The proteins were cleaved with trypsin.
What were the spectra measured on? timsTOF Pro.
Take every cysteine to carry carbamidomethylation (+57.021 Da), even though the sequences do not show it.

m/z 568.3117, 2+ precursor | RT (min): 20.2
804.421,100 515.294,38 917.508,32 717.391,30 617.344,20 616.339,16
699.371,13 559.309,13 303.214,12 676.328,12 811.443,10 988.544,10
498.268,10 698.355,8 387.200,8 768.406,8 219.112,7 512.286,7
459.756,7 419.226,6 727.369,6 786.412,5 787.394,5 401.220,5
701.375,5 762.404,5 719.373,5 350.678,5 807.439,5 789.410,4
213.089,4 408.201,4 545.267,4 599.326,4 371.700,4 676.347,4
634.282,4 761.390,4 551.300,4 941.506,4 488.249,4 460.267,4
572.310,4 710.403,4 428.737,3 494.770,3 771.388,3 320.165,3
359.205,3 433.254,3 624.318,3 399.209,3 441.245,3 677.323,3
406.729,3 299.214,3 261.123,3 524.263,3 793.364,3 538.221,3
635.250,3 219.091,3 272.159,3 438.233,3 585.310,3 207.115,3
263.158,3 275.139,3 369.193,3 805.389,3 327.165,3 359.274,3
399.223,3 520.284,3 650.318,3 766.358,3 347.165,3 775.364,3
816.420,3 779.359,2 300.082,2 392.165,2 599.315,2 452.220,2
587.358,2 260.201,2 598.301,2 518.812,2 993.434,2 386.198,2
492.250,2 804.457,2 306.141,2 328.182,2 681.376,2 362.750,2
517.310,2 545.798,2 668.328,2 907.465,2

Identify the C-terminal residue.
It is lysine (K).

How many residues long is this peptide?
Length: 10 residues.

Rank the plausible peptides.
FAISTTPDRK
Conf.: 99%

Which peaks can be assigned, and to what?
- 303.21: y2
- 515.29: y4
- 616.34: y5
- 717.39: y6
- 359.21: y6++
- 804.42: y7
- 917.51: y8
- 988.54: y9
- 494.77: y9++
- 219.11: b2
- 419.23: b4
- 520.28: b5
- 498.27: y4-NH3
- 599.32: y5-NH3
- 699.37: y6-H2O
- 786.41: y7-H2O
- 787.39: y7-NH3
- 401.22: b4-H2O
- 559.31: precursor-H2O++
- 213.09: int. PD
- 272.16: int. AIS

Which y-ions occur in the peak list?
y2, y4, y5, y6, y7, y8 and y9.

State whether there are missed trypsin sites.
1, after R9.

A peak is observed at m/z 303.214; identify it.
That peak, m/z 303.214, is y2: the last 2 residues (RK), charge 1+.

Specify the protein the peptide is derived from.
Dynein axonemal heavy chain 7 (EDS130_LOCUS5955, A0A813U8H9, Adineta ricciae), residues 1669 to 1678 (not unique: other genes encoding it, 11).